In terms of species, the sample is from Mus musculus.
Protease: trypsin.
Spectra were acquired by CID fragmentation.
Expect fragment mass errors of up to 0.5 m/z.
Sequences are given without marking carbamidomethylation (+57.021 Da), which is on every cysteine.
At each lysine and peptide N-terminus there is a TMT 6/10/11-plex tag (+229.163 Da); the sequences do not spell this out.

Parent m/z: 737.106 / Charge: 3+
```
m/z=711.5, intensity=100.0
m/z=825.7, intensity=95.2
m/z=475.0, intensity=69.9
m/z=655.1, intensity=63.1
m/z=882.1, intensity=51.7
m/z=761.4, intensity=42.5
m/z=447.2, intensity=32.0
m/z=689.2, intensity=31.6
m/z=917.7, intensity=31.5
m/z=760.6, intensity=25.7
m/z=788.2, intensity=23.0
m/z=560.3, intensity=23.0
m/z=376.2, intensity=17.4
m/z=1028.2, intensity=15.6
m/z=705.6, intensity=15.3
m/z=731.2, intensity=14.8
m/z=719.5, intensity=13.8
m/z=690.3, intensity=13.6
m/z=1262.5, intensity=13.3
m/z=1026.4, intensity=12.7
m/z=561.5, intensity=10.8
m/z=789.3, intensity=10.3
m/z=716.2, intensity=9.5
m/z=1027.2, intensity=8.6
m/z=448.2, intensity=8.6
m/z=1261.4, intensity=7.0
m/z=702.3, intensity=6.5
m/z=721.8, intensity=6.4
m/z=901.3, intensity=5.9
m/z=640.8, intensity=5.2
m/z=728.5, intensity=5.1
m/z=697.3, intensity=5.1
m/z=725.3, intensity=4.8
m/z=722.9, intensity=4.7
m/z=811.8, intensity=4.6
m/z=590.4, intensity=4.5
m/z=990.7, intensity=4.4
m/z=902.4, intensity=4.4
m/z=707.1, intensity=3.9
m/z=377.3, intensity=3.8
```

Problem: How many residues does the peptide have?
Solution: 14 residues in total.

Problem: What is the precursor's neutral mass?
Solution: It is 2208.296 Da, since (m/z − 1.00728) × 3 gives that value.

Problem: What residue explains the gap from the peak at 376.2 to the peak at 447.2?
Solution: The distance between the peaks is 71.0, which fits the residue mass of alanine (A), 71.0.

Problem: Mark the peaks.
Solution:
ion	m/z
y1+	376.2
y2+	447.2
y3+	560.3
y4+	689.2
y5+	788.2
b4++	475.0
b7++	590.4
b8++	655.1
b9++	711.5
b10++	761.4
b11++	825.7
b12++	882.1
b13++	917.7
b9-H2O++	702.3
precursor-H2O+++	731.2
y2+ isotope	448.2
y3+ isotope	561.5
y4+ isotope	690.3
y5+ isotope	789.3

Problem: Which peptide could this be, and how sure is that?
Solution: {"FKVDSSGEIVELAK": "high, 99%"}

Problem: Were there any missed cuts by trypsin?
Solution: 1 found, after K2.